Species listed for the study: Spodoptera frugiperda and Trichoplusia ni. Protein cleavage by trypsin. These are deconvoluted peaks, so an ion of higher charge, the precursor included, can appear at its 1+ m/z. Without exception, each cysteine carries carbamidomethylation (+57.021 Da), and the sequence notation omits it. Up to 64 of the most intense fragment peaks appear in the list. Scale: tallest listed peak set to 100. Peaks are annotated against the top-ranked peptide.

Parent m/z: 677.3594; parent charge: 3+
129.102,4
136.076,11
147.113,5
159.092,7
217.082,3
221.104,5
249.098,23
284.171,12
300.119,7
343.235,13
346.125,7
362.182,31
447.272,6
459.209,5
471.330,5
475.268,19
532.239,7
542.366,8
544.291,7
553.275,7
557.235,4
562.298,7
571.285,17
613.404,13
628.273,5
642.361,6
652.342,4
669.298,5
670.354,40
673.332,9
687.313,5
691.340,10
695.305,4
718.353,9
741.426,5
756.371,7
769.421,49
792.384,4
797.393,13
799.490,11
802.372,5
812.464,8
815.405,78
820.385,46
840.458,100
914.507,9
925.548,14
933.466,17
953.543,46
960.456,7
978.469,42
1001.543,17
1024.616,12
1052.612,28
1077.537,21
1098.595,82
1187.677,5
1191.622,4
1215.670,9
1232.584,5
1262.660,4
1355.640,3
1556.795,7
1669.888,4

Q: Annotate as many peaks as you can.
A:
147.113,y1 +K
284.171,y2 +H
718.353,y6
815.405,y7 +P
978.469,y8 +Y
1077.537,y9 +V
571.285,b5
670.354,b6 +V
769.421,b7 +V
840.458,b8 +A
953.543,b9 +I
1052.612,b10 +V
1215.670,b11 +Y
129.102,y1-H2O
797.393,y7-H2O
960.456,y8-H2O
553.275,b5-H2O
652.342,b6-H2O
642.361,a6
741.426,a7
812.464,a8
925.548,a9
1024.616,a10
1187.677,a11
532.239,internal-PFTAD
669.298,internal-PFTADH
136.076,imm(Y)

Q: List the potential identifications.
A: RTEPSVVAIVYPFTADHK - 0.99

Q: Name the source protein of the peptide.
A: ATP-citrate synthase (LOC113505697, A0A7E5WTZ2, Trichoplusia ni), residues 510 to 527.

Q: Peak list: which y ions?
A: y1, y2, y6, y7, y8 and y9.

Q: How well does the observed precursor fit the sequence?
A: Theoretical m/z 677.3617; mass error -3.4 ppm.